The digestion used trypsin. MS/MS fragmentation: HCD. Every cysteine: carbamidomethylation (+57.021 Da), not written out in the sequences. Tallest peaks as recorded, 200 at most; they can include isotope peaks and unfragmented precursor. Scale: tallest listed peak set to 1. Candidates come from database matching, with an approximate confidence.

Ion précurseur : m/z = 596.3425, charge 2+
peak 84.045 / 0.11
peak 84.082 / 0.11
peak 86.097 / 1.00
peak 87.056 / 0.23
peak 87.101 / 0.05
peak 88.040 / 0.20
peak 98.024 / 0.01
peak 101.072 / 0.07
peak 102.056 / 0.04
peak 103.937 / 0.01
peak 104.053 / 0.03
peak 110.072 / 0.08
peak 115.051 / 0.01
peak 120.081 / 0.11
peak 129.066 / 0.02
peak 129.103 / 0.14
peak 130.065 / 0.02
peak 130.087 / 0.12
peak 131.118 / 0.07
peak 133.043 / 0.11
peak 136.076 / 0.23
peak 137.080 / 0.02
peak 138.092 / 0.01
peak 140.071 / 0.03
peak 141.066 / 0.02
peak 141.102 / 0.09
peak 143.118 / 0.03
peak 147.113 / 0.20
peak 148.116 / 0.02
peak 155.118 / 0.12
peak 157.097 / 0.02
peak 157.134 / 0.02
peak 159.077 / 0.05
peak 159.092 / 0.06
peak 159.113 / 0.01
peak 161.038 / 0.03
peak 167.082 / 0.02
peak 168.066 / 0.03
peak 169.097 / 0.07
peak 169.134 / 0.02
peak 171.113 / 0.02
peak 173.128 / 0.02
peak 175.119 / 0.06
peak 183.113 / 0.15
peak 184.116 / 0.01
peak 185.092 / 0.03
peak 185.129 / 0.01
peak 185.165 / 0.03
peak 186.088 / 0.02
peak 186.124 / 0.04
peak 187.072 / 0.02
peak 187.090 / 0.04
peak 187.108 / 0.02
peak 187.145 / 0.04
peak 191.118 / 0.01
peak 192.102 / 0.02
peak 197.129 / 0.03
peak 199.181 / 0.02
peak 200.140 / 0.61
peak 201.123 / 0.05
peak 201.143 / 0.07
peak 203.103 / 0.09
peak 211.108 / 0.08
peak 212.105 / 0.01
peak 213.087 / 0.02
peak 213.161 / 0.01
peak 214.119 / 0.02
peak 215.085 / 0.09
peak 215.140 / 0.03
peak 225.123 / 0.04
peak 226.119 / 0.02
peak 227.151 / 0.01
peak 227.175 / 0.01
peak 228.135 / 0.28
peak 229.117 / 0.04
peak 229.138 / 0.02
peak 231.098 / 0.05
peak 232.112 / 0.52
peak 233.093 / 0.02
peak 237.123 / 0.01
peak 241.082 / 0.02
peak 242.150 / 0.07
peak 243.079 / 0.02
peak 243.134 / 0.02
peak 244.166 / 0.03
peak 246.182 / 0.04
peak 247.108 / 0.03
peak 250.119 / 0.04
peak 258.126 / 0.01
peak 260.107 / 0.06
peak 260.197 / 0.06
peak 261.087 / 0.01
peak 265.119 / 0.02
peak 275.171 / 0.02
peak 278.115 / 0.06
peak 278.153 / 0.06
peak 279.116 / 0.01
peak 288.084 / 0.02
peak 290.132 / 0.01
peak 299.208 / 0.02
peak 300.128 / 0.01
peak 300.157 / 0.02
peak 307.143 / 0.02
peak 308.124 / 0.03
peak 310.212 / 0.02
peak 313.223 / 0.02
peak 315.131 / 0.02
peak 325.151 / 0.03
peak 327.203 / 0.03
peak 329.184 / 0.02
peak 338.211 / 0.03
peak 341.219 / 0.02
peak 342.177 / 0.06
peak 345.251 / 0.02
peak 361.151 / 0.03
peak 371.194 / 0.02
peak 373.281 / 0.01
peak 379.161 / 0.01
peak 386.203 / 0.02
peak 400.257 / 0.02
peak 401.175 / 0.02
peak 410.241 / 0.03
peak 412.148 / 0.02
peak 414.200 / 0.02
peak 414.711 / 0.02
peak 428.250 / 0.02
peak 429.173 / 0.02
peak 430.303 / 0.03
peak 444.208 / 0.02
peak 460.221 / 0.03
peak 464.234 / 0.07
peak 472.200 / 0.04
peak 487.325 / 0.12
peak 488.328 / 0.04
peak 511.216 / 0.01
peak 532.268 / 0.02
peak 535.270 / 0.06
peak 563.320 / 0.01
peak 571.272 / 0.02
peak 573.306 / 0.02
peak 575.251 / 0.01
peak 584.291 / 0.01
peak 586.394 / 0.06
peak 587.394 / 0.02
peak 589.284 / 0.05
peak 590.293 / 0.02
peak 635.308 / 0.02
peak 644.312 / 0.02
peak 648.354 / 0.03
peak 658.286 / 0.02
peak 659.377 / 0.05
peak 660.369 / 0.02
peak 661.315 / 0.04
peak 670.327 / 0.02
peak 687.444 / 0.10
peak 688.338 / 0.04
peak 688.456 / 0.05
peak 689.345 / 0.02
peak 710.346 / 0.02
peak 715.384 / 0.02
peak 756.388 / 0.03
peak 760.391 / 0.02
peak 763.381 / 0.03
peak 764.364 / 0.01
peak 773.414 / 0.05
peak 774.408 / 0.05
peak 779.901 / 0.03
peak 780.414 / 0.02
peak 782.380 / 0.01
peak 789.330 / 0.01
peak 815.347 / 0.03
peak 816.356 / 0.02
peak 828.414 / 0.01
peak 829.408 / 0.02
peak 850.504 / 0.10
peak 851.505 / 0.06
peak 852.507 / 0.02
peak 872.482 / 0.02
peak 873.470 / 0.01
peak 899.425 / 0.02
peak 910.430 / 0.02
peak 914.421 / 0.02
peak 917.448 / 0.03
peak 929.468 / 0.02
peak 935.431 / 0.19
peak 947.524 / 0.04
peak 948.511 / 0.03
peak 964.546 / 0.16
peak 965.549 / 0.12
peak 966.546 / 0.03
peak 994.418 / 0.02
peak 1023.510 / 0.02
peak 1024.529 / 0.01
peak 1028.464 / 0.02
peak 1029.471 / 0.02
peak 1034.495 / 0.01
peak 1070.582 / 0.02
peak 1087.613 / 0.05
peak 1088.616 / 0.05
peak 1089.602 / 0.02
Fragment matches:
ion	m/z
y1	147.113
y2	260.197
y3	373.281
y4	430.303
y5	487.325
y5 2+	244.166
y6	586.394
y7	687.444
y8	850.504
y9	964.546
b2	228.135
b3	342.177
y1-H2O	129.103
y1-NH3	130.087
y9-NH3	947.524
b2-NH3	211.108
b3-NH3	325.151
b6-NH3	688.338
a1	87.056
a2	200.140
internal GG	115.051
internal GL-CO	143.118
internal VG	157.097
internal GL	171.113
internal TV-CO	173.128
internal TV-H2O	183.113
internal LI-CO	199.181
internal TV	201.123
internal VGG	214.119
internal LI	227.175
internal YT-CO	237.123
internal YT-H2O	247.108
internal NY-CO	250.119
internal YT	265.119
internal NY	278.115
internal VGGL	327.203
internal GGLI	341.219
internal NYT-H2O	361.151
internal NYT	379.161
Imm-K-NH3	84.082
Imm-L/I	86.097
Imm-Y	136.076
Imm-L/I M+1	87.101
Imm-Y M+1	137.080
y1 M+1	148.116
internal TV-H2O M+1	184.116
a2 M+1	201.143
b2 M+1	229.138
internal NY M+1	279.116
y5 M+1	488.328
y6 M+1	587.394
b6-NH3 M+1	689.345
y8 M+1	851.505
y8 M+2	852.507
y9 M+1	965.549
y9 M+2	966.546
Proposed sequence: NLNYTVGGLIK [confident]
Mods: none | Theoretical neutral mass: 1190.6659 Da | Error: +3.8 ppm | Cleavages seen: 9 of 10 | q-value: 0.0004 | Precursor neutral mass: 1190.670 Da